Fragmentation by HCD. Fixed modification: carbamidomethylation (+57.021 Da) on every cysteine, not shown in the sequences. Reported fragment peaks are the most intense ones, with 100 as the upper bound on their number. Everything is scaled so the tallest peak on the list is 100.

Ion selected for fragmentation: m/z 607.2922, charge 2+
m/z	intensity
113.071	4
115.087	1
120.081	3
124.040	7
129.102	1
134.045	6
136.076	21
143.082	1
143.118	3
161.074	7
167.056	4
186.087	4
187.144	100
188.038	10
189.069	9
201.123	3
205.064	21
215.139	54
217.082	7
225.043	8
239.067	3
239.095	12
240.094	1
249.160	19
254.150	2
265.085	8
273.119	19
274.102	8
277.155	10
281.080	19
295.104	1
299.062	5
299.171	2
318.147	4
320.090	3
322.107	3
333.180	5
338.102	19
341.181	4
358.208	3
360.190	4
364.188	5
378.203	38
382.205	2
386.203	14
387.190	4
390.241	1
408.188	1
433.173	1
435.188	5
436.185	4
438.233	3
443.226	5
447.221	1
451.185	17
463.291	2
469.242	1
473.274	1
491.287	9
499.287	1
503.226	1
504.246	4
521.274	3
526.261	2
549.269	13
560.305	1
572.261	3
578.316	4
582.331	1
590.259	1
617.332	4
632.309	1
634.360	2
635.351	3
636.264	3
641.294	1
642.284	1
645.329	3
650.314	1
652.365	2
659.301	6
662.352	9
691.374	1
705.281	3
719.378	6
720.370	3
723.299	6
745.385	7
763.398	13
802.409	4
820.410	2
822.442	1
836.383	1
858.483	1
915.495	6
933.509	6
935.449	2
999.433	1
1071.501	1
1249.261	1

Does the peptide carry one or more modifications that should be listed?
Yes, specifically oxidation on M10.

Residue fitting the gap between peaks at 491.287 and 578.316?
A difference of 87.029 is observed; it matches serine (S), residue mass 87.032.

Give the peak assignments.
y1 134.05
imm(Y) 136.08
internal-GQ 186.09
a2 187.14
internal-IS 201.12
internal-GM[Oxidation] 205.06
b2 215.14
y2-CH4SO 217.08
internal-IY-CO 249.16
internal-SGQ 273.12
y3-CH4SO 274.10
internal-IY 277.16
y2 281.08
internal-GQI 299.17
internal-IGM[Oxidation] 318.15
y3-H2O 320.09
y3 338.10
b3-H2O 360.19
internal-YIS 364.19
b3 378.20
internal-ISGQ 386.20
y4-CH4SO 387.19
internal-IYI 390.24
y4-H2O 433.17
y4 451.19
a4 463.29
b4-H2O 473.27
b4 491.29
b5-H2O 560.31
b5 578.32
b6-H2O 617.33
y6 636.26
y7-CH4SO 659.30
y7-H2O 705.28
y7 723.30
b7-H2O 745.39
b7 763.40
y8 836.38
b9-H2O 915.50
b9 933.51
y9-CH4SO 935.45

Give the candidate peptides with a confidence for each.
1. TIYISGQIGM[Oxidation]D - secure

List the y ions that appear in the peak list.
y1, y2, y3, y4, y6, y7 and y8.

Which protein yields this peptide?
2-iminobutanoate/2-iminopropanoate deaminase (RIDA, P52758), residues 30 to 40.

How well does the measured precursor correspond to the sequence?
The mass error is +0.2 ppm, as the calculated m/z is 607.2921.